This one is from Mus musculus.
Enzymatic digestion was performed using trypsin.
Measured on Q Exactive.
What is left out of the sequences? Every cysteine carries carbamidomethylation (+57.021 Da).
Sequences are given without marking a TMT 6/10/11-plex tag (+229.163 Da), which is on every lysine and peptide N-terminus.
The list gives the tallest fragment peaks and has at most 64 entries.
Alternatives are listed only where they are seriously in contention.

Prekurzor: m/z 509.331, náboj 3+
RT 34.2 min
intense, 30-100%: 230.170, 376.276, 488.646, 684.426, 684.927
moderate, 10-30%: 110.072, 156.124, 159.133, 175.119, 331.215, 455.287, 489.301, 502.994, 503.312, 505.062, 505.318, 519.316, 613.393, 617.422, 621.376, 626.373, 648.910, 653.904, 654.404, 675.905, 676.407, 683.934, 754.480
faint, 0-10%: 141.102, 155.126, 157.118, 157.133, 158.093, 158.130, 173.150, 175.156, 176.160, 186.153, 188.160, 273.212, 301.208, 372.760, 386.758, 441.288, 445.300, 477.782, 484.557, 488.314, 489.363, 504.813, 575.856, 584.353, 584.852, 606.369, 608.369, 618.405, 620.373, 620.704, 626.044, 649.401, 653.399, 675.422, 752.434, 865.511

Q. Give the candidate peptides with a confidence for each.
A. ANKHQIK
Assignment confidence: 98%

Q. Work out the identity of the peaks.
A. 110.072 immonium H | 230.170 tag ion | 273.212 a1 | 301.208 b1 | 376.276 y1 | 386.758 b3^2+ | 455.287 b4^2+ | 489.363 y2 | 519.316 b5^2+ | 575.856 b6^2+ | 613.393 y6^2+ | 617.422 y3 | 754.480 y4

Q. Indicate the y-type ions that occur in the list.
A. y1, y2, y3, y4 and y6.

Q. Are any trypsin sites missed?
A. The chain stayed uncut after K3, which makes 1.

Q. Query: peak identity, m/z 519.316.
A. mz=519.316; ion=b5^2+; description=the first 5 residues (ANKHQ), charge 2+